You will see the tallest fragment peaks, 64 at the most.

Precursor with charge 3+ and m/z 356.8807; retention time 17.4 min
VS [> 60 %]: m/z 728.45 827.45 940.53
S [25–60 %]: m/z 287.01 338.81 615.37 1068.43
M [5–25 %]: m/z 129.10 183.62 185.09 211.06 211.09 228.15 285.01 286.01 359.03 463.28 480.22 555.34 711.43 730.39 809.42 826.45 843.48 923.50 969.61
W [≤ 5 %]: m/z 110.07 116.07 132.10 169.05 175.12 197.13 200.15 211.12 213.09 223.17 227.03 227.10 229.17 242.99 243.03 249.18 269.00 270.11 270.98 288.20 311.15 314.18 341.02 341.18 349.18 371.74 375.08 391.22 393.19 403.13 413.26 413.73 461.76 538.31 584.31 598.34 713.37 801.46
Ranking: {"KPDGVQRRL": "almost certain"}
Formula: C45H81N17O13
Monoisotopic mass: 1067.6200 Da
Precursor mass error: +0.3 ppm
Explained intensity: 38%
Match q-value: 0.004
Ions assigned: 132.10: y1 | 288.20: y2 | 728.45: y6 | 843.48: y7 | 940.53: y8 | 314.18: y8+++ | 341.18: b3 | 555.34: y4-NH3 | 711.43: y6-NH3 | 826.45: y7-NH3 | 413.73: y7-NH3++ | 923.50: y8-NH3 | 461.76: y8-H2O++ | 270.11: PDG internal

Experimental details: Organism: Homo sapiens. Experimental condition: material: lung tumor tissue; clinical group: non-small cell lung carcinoma; extract: MHC class I immunoprecipitation (W6/32), eluted peptides. Peptides analyzed as is, no protease digest. The measurements were made on orbitrap.